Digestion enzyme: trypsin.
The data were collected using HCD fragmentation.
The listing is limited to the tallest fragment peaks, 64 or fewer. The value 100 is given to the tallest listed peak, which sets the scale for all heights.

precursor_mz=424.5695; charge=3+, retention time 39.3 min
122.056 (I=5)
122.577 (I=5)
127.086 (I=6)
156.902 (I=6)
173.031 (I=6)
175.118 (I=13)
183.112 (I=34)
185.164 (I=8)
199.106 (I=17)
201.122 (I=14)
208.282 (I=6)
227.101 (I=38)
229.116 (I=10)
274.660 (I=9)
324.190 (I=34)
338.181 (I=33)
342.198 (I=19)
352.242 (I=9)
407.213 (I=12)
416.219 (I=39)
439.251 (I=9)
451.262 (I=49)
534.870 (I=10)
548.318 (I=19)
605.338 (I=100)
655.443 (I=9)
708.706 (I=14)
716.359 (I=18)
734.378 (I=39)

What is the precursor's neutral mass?
By the relation M = (m/z − 1.00728) × 3, M is 1270.687 Da.

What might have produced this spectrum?
EVLVPEGPLYR
Confidence: 0.99

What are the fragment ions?
y1 175.118
internal PE-28 199.106
a2 201.122
internal PE 227.101
b2 229.116
y4^2+ 274.660
b3-18 324.190
y2 338.181
b3 342.198
y7-18^2+ 407.213
y7^2+ 416.219
internal LVPE 439.251
y3 451.262
y4 548.318
y5 605.338
y6-18 716.359
y6 734.378

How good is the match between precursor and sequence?
Calc. m/z 424.5713, error -4.3 ppm.